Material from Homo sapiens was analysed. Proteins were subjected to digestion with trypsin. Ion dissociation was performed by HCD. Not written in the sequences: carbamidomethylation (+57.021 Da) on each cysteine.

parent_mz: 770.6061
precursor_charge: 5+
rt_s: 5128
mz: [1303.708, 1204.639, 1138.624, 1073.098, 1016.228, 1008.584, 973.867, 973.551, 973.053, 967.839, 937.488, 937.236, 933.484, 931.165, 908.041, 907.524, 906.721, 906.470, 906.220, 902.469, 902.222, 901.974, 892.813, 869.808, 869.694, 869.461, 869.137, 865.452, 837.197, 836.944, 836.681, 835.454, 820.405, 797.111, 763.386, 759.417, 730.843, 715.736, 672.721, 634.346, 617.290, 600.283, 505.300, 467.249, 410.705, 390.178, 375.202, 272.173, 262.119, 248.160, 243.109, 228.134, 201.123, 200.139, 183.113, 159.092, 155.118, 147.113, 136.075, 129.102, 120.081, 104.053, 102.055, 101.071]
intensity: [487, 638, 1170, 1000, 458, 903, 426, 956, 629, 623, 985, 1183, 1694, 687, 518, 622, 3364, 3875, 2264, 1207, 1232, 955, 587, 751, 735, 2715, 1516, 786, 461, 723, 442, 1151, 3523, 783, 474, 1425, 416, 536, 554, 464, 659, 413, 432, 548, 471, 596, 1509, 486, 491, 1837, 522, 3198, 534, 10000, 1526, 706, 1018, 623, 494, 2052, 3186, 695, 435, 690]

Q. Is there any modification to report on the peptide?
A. No.

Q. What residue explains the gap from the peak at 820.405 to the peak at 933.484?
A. They sit 113.079 apart, and that matches leucine or isoleucine (L/I) (residue mass 113.084).

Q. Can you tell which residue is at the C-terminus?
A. Lysine, K.

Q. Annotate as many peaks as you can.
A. y_1 +K = 147.113; y_2 +T = 248.160; y_4 +KE = 505.300; y_5 +E = 634.346; y_6 +E = 763.386; y_7 +G = 820.405; y_7^2 = 410.705; y_8 +I = 933.484; y_8^2 = 467.249; y_11 +SAL = 1204.639; y_12 +V = 1303.708; y_17^2 = 973.053; y_18^2 +A = 1008.584; y_18^3 = 672.721; y_19^2 +E = 1073.098; y_19^3 = 715.736; y_20^2 +M = 1138.624; y_20^3 = 759.417; y_21^3 +I = 797.111; y_22^3 +D = 835.454; y_23^3 +T = 869.137; y_24^3 +A = 892.813; b_2 +NL = 228.134; b_3 +F = 375.202; b_12^2 = 730.843; y_1-18 = 129.102; b_5-17 = 600.283; a_2 = 200.139; internal-NQ = 243.109; internal-FN = 262.119; internal-FNQ = 390.178; immonium Q = 101.071; immonium E = 102.055; immonium M = 104.053; immonium F = 120.081; immonium W = 159.092; y_17^2+i = 973.551

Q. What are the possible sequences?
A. NLFNQWKQNATDIMEAMLKRLVSALIGEEKETK (99%)

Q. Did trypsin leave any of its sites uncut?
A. 4 altogether: after K7, K19, R20 and K30.